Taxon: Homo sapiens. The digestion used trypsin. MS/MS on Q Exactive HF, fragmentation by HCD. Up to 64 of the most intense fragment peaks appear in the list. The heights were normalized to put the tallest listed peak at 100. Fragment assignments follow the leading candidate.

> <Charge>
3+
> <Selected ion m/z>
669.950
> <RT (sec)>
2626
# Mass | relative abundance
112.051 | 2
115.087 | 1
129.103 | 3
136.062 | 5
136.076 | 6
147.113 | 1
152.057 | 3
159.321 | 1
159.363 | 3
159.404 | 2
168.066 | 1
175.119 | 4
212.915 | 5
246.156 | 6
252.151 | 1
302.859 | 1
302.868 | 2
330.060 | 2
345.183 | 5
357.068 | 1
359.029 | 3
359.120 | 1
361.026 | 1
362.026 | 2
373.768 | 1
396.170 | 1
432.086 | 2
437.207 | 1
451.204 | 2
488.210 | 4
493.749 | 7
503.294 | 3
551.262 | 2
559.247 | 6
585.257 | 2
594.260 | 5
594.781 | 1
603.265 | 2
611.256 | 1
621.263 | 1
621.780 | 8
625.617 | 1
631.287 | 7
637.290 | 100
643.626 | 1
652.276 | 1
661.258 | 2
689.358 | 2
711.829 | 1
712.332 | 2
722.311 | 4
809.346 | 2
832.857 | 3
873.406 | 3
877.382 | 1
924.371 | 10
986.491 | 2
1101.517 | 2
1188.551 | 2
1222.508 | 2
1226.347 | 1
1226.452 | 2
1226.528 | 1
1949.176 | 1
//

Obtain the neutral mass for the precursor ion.
2006.828 Da [(m/z − 1.00728) × 3].

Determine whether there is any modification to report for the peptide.
Yes. To report: phosphorylation on S10.

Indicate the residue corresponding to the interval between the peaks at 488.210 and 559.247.
The spacing of 71.037 matches alanine (A), whose residue mass is 71.037.

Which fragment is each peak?
175.12 y1 | 246.16 y2 | 503.29 y4 | 252.15 y4^2 | 689.36 y6 | 345.18 y6^2 | 488.21 b4 | 559.25 b5 | 722.31 b6 | 809.35 b7 | 924.37 b8 | 873.41 y8-98 | 437.21 y8-98^2 | 986.49 y9-98 | 493.75 y9-98^2 | 1101.52 y10-98 | 551.26 y10-98^2 | 1188.55 y11-98 | 594.78 y11-98^2 | 711.83 y13-98^2 | 877.38 y16-98^2 | 396.17 b7-18^2 | 611.26 b11-98^2 | 832.86 b15-98^2 | 637.29 p-98^3 | 136.08 immonium Y | 712.33 y13-98^2 isotope

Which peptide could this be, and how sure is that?
RDTDAYSDLS(ph)DGEKEAR, probability 99%